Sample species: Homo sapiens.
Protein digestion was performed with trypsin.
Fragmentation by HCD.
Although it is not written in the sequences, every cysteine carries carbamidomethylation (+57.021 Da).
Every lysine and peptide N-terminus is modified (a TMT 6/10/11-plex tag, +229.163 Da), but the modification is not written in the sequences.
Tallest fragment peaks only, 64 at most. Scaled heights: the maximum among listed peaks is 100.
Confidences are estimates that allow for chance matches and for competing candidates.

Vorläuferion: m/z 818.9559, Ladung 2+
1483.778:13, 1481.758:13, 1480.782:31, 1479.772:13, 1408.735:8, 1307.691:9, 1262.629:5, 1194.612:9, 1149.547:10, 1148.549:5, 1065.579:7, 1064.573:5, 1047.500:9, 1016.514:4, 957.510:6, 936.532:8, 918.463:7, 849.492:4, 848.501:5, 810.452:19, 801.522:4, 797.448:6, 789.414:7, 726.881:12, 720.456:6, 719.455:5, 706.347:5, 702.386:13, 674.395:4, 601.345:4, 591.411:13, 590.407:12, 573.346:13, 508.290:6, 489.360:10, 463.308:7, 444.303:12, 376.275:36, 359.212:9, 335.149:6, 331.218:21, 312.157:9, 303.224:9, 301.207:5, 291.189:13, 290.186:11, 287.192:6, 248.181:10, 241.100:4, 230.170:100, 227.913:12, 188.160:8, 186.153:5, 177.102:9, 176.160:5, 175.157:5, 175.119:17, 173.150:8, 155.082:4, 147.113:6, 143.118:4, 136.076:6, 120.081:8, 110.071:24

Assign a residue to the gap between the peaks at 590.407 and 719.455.
Here the gap is 129.048, a match for glutamate (E) with its residue mass of 129.043.

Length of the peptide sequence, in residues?
10 residues.

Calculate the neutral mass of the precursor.
1635.897 Da, where the mass equals 2 times (m/z − 1.00728).

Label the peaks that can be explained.
m/z 376.275: y(1) +K
m/z 489.360: y(2) +L
m/z 590.407: y(3) +T
m/z 719.455: y(4) +E
m/z 848.501: y(5) +E
m/z 1064.573: y(7) +ES
m/z 331.218: b(1) +T
m/z 444.303: b(2) +I
m/z 573.346: b(3) +E
m/z 702.386: b(4) +E
m/z 789.414: b(5) +S
m/z 918.463: b(6) +E
m/z 1047.500: b(7) +E
m/z 1148.549: b(8) +T
m/z 303.224: a(1)
m/z 674.395: a(4)
m/z 810.452: parent-17^2
m/z 230.170: cleaved tag

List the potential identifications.
TIEESEETLK (firm)

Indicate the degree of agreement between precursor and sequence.
Calculated m/z: 818.9559; error: 0.0 ppm.

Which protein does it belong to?
Structural maintenance of chromosomes protein 2 (SMC2, O95347), residues 751 to 760.